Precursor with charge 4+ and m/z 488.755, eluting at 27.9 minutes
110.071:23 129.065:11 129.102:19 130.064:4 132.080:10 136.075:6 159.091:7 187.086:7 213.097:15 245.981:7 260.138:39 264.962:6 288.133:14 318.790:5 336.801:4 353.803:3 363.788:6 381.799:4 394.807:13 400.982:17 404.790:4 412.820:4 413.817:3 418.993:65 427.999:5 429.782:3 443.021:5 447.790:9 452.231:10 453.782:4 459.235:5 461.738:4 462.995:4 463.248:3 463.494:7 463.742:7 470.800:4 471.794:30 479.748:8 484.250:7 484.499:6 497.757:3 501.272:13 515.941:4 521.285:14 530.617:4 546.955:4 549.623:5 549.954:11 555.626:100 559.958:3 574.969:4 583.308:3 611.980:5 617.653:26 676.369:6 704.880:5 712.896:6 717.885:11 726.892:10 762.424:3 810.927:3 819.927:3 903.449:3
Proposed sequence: TWYKRGGSLPARHQTHG - fairly high, 90%
Modified residues: none; Theoretical neutral mass: 1950.9925 Da; Matched intensity: 44%; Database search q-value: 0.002; Protein match: Basement membrane-specific heparan sulfate proteoglycan core protein (HSPG2, P98160); Residues: 2957-2973
Labelled peaks: {"213.097": "y2", "903.449": "y8", "452.231": "y8^2", "501.272": "y14^3", "555.626": "y15^3", "617.653": "y16^3", "463.494": "y16^4", "288.133": "b2", "819.927": "b14^2", "546.955": "b14^3", "810.927": "b14-H2O^2", "260.138": "a2", "484.250": "precursor-H2O^4", "484.499": "precursor-NH3^4", "110.071": "imm(H)", "136.075": "imm(Y)", "159.091": "imm(W)", "463.742": "y16^4 13C"}

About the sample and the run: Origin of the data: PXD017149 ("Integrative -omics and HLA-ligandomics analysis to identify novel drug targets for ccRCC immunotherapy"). Sampled organism(s): Homo sapiens. Sample details: material: tumor tissue; clinical group: clear cell renal cell carcinoma; extract: HLA class II peptides (Tü39 and L243 immunoprecipitation). These are peptides measured without any protease digest. Fragmentation: HCD; instrument: LTQ Orbitrap.